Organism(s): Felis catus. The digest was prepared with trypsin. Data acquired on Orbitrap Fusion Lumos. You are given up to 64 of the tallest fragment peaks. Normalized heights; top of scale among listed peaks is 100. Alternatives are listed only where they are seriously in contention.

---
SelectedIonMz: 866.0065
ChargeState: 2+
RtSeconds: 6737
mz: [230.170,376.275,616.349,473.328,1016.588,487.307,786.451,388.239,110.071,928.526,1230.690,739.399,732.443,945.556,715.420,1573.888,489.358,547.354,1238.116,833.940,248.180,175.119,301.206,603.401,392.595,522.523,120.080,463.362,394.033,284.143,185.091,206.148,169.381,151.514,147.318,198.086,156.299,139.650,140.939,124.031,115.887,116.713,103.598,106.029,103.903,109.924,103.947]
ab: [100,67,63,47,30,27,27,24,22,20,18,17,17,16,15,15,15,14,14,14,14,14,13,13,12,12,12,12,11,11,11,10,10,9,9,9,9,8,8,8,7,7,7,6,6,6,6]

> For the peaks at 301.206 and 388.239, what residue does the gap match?
The step is 87.033; serine (S) has residue mass 87.032 and matches it.

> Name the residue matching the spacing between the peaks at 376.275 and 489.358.
The interval measures 113.083 and matches leucine or isoleucine (L/I), residue mass 113.084.

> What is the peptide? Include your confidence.
(+229.16)-ASIDVAAAAENIK(+229.16) (99%)

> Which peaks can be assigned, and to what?
230.17 (cleaved tag) | 301.21 (b1) | 376.28 (y1) | 388.24 (b2) | 473.33 (a3) | 489.36 (y2) | 603.40 (y3) | 616.35 (b4) | 715.42 (b5) | 732.44 (y4) | 786.45 (b6) | 928.53 (b8) | 945.56 (y7) | 1016.59 (y8) | 1230.69 (y10)